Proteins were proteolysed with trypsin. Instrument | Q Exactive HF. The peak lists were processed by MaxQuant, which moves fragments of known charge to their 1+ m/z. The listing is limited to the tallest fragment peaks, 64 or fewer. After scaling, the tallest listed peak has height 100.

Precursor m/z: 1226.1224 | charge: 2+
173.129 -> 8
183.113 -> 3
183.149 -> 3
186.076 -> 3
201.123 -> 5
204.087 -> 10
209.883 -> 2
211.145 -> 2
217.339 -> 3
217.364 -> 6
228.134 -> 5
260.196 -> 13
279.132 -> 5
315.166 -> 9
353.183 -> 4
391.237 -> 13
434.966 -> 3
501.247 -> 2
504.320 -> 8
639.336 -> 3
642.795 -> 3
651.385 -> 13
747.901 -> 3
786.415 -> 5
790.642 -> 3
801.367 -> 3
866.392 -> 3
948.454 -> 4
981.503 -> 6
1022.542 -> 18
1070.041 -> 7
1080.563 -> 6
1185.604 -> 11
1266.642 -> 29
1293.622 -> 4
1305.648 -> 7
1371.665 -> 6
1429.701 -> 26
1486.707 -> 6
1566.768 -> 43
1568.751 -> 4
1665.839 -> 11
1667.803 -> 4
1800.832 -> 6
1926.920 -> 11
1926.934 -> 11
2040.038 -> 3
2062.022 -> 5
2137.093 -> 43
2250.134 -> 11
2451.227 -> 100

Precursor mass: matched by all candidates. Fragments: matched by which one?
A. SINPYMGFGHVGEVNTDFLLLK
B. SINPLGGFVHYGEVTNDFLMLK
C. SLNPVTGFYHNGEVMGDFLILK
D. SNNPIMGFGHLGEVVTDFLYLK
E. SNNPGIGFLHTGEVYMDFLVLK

SINPLGGFVHYGEVTNDFLMLK, listed as B.

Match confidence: 0.99
Interpreted peaks:
ion	m/z
a2	173.129
b2-H2O	183.113
PL-CO internal	183.149
b2	201.123
PL internal	211.145
IN internal	228.134
y2	260.196
b3	315.166
y3	391.237
y4	504.320
b7	639.336
y5	651.385
b8	786.415
y8	981.503
b10	1022.542
y9	1080.563
b11	1185.604
y11	1266.642
b13	1371.665
y12	1429.701
y13	1566.768
y14	1665.839
b16-H2O	1667.803
b17	1800.832
y17	1926.934
y18	2040.038
y19	2137.093
prec	2451.227